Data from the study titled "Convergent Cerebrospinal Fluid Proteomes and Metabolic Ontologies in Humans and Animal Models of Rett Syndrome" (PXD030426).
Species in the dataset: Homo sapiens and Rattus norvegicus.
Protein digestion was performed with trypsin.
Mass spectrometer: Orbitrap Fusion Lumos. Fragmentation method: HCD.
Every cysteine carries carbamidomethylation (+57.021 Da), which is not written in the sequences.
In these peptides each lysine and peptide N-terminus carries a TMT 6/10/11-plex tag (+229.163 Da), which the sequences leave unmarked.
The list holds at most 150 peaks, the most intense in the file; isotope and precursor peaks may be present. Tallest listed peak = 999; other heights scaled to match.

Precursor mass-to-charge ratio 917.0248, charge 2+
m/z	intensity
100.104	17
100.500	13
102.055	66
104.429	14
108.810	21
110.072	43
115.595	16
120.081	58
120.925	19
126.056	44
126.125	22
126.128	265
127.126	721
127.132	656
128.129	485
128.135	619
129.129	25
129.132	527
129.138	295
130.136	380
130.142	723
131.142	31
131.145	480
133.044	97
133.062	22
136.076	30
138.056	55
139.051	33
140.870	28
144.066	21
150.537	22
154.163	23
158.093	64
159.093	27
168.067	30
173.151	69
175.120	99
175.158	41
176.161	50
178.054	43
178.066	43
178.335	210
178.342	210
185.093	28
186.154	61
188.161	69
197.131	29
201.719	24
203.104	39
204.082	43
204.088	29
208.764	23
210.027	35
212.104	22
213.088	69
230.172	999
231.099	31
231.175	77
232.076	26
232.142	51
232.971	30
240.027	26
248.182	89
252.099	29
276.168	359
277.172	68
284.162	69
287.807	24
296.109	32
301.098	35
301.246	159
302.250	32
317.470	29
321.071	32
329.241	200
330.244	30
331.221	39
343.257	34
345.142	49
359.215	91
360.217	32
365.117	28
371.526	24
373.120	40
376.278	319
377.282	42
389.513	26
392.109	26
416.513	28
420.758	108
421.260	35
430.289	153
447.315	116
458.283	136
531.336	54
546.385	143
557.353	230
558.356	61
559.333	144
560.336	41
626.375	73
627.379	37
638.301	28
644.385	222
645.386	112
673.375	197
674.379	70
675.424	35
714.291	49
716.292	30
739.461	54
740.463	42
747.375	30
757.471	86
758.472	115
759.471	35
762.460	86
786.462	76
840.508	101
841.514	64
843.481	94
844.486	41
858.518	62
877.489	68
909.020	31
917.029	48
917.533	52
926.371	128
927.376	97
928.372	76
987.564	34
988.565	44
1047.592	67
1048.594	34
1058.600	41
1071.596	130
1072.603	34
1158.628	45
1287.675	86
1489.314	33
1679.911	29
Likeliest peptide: VTENLGLDSEVAK, 0.99
Precursor mass error: +2.9 ppm | Explained intensity: 62% | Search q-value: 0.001 | Source protein: Contactin-associated protein-like 5 (CNTNAP5, Q8WYK1) | Observed mass: 1832.035 Da | Residues whose order the peaks leave open: none
Fragment assignments:
mz,ion
376.278,y1
447.315,y2
546.385,y3
675.424,y4
762.460,y5
877.489,y6
1047.592,y8
329.241,b1
430.289,b2
559.333,b3
673.375,b4
786.462,b5
843.481,b6
1071.596,b8
1158.628,b9
1287.675,b10
301.246,a1
531.336,a3
917.029,parent²⁺
345.142,TEN internal
102.055,immonium E
230.172,intact tag
126.125,tag reporter
126.128,tag reporter
127.126,tag reporter
127.132,tag reporter
128.129,tag reporter
128.135,tag reporter
129.129,tag reporter
129.132,tag reporter
129.138,tag reporter
130.136,tag reporter
130.142,tag reporter
131.142,tag reporter
131.145,tag reporter
231.175,intact tag isotope
302.250,a1 isotope
330.244,b1 isotope
377.282,y1 isotope
560.336,b3 isotope
674.379,b4 isotope
844.486,b6 isotope
917.533,parent²⁺ isotope
1048.594,y8 isotope
1072.603,b8 isotope